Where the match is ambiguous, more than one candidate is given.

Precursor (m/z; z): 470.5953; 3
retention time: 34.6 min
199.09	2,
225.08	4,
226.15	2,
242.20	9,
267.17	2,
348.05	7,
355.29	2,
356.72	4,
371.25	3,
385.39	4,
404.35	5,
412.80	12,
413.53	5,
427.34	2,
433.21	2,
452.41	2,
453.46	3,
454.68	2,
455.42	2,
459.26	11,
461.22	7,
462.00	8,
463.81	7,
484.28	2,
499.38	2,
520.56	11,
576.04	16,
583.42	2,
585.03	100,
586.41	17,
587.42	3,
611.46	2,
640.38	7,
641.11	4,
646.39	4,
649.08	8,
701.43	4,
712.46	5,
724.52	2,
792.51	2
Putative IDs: {"LQELPKN[Deamidated]SNPIR": "95%"}
Mods: deamidation on N7; Elemental formula: C61H104N18O20; Monoisotopic mass: 1408.7674 Da; Intensity explained: 67%; Bonds covered: 8 of 11; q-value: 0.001; Source protein: Small ribosomal subunit protein uS14 (rpsN, Q8A489); Residues: 46-57; Protein's organism: Bacteroides thetaiotaomicron
Fragment annotation: 385.39: y3 +PIR, 499.38: y4 +N, 586.41: y5 +S, 701.43: y6 +N[Deamidated], 463.81: y8^2 +PK, 520.56: y9^2 +L, 585.03: y10^2 +E, 649.08: y11^2 +Q, 242.20: b2 +LQ, 371.25: b3 +E, 484.28: b4 +L, 412.80: b7^2 +PKN[Deamidated], 576.04: y10-H2O^2, 587.42: y5+i

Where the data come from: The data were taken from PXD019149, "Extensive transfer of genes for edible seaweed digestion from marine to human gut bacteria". Sample: Bacteroides thetaiotaomicron. Conditions of this sample: strain: 3731. Protein cleavage by trypsin. Instrument used: LTQ Orbitrap Classic. Fragmentation used: CID. Fragment tolerance: 0.5 m/z.